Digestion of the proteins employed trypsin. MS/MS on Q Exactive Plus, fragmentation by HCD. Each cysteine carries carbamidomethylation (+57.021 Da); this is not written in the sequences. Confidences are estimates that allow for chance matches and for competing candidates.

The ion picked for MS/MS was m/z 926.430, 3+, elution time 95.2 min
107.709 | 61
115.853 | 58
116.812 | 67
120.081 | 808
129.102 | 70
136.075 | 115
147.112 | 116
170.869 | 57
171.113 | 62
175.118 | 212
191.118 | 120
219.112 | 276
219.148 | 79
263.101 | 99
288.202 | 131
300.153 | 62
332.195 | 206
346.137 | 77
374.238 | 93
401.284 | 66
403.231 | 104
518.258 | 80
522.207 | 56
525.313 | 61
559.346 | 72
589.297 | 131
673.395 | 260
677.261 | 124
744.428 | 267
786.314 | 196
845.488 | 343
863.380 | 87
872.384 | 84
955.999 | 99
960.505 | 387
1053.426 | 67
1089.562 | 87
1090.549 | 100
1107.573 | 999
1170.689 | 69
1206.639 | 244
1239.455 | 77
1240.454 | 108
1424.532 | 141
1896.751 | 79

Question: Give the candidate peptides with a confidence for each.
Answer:
#1 FALADAGDTM(+15.99)DDANFVFDTANSAILR (secure, 99%)

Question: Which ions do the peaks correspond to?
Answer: y10 = 1107.573, imm F = 120.081, y9 = 960.505, y8 = 845.488, b2 = 219.112, y7 = 744.428, y6 = 673.395, y11 = 1206.639, y1 = 175.118, b3 = 332.195, y2 = 288.202, b6 = 589.297, a2 = 191.118, b4 = 403.231, y10-NH3 = 1090.549, internal-FD = 263.101, y10-H2O = 1089.562, b5 = 518.258, y3 = 401.284, internal-LAD = 300.153

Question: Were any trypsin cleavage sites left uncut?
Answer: Count: 0.

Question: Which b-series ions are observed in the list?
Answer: b2, b3, b4, b5 and b6.

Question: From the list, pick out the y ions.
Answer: y1, y2, y3, y6, y7, y8, y9, y10 and y11.